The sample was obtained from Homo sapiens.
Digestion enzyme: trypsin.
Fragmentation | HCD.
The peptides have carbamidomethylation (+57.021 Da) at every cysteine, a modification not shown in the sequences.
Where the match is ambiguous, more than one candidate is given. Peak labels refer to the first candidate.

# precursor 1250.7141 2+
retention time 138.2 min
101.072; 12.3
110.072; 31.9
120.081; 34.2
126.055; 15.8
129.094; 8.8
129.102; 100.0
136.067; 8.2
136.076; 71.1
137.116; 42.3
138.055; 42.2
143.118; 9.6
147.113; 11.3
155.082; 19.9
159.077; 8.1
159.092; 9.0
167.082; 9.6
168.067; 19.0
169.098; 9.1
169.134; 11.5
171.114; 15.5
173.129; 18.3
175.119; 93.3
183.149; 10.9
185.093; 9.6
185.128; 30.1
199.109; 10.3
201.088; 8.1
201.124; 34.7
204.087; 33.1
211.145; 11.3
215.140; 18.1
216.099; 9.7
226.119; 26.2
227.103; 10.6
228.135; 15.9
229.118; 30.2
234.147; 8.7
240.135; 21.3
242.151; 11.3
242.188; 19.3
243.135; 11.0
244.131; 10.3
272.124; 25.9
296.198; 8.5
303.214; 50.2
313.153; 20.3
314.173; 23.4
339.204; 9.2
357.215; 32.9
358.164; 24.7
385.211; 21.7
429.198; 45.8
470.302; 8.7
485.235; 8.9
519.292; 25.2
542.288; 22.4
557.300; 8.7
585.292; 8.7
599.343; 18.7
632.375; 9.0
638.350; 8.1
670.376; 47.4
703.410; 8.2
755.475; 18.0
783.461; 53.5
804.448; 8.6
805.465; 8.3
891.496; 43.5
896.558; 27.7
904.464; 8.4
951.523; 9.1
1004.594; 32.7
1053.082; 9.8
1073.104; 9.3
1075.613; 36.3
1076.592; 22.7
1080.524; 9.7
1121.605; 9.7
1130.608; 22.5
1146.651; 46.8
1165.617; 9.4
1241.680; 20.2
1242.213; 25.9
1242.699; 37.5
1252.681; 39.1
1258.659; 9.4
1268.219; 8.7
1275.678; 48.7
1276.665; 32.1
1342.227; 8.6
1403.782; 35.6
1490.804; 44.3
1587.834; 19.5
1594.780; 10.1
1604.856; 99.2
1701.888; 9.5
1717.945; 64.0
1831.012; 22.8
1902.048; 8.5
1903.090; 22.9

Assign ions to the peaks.
175.119 y1; 303.214 y2; 519.292 y4; 632.375 y5; 703.410 y6; 804.448 y7; 891.496 y8; 1075.613 y10; 1146.651 y11; 1275.678 y12; 638.350 y12^2; 1403.782 y13; 1490.804 y14; 1604.856 y15; 1717.945 y16; 1831.012 y17; 1902.048 y18; 951.523 y18^2; 242.188 b2; 357.215 b3; 470.302 b4; 599.343 b5; 670.376 b6; 783.461 b7; 896.558 b8; 805.465 b15^2; 1258.659 y12-NH3; 1587.834 y15-NH3; 1121.605 y21-NH3^2; 339.204 b3-H2O; 1241.680 parent-H2O^2; 1242.213 parent-NH3^2; 173.129 int(LS-CO); 185.128 int(AL); 201.088 int(EA); 201.124 int(LS); 215.140 int(LE-CO); 228.135 int(LN); 229.118 int(DL); 243.135 int(LE); 244.131 int(KD); 272.124 int(EAA); 314.173 int(LEA); 358.164 int(DLE); 385.211 int(EAAL); 429.198 int(DLEA)

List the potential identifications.
LKDLEALLNSKEAALSTALSEKR, 99%

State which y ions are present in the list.
y1, y2, y4, y5, y6, y7, y8, y10, y11, y12, y13, y14, y15, y16, y17 and y18.

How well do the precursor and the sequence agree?
Theoretical m/z 1250.7027; mass error +9.1 ppm.